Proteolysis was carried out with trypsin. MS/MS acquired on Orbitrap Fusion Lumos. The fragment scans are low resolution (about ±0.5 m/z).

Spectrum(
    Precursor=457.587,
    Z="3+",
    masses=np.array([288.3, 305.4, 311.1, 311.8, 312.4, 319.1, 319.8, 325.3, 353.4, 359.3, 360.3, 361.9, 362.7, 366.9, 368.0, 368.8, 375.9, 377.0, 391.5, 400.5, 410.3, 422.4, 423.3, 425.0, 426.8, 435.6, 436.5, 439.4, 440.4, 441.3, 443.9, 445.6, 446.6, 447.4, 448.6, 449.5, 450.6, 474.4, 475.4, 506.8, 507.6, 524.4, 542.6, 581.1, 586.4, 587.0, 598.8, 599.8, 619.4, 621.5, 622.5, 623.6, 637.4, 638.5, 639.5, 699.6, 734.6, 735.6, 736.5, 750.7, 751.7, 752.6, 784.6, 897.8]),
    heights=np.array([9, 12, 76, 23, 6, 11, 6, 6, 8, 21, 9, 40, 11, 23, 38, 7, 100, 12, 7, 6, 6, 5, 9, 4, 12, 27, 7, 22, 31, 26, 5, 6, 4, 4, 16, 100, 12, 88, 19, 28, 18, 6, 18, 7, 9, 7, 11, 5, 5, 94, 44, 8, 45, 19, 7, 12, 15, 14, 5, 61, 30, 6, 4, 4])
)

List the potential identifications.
{"SGHEILLFDALR": "99%"}

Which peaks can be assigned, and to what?
288.3 = y2 | 319.1 = b6^2 | 359.3 = y3 | 366.9 = b7-18^2 | 368.0 = y6^2 | 375.9 = b7^2 | 440.4 = b8-18^2 | 449.5 = b8^2 | 474.4 = y4 | 475.4 = y4 iso1 | 506.8 = b9^2 | 524.4 = b5 | 542.6 = b10^2 | 598.8 = b11^2 | 621.5 = y5 | 622.5 = y5 iso1 | 637.4 = b6 | 638.5 = b6 iso1 | 734.6 = y6

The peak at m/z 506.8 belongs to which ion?
m/z 506.8 corresponds to b9^2, i.e. the first 9 residues (SGHEILLFD), charge 2+.

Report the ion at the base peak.
m/z: 375.9 | Ion: b7^2 | Description: the first 7 residues (SGHEILL), charge 2+

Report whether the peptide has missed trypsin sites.
Missed sites: 0.